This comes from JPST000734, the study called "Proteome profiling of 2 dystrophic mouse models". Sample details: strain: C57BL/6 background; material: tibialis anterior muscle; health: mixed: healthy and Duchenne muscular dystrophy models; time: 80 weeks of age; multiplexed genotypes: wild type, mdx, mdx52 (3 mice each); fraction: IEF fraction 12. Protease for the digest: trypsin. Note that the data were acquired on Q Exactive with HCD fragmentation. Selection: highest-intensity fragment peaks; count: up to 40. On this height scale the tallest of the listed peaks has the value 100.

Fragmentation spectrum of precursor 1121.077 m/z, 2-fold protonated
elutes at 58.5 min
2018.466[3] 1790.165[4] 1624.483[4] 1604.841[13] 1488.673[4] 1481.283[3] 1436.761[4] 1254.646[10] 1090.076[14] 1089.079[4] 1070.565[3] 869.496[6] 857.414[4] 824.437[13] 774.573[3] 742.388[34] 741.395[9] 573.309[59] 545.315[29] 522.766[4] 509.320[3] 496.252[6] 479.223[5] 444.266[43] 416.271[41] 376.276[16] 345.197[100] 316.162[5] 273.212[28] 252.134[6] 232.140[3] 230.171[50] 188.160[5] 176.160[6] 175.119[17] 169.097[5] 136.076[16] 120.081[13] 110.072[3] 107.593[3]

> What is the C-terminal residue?
It is arginine (R).

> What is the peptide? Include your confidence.
[TMT6plex]-DVEPAM[Oxidation]VGQLVDFVYTGR
Conf.: 99%

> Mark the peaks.
175.119 y1, 232.140 y2, 496.252 y4, 742.388 y6, 857.414 y7, 1254.646 y11, 345.197 b1, 444.266 b2, 573.309 b3, 741.395 b5, 316.162 y3-NH3, 479.223 y4-NH3, 1436.761 y13-CH4SO, 1604.841 y15-CH4SO, 824.437 b6-CH4SO, 416.271 a2, 545.315 a3, 1089.079 precursor-CH4SO^2+, 169.097 int. PA, 120.081 Imm-F, 136.076 Imm-Y, 230.171 whole tag

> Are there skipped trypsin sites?
None present.

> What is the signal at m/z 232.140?
The ion y2 accounts for m/z 232.140: the last 2 residues (GR), charge 1+.

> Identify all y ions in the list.
y1, y2, y4, y6, y7 and y11.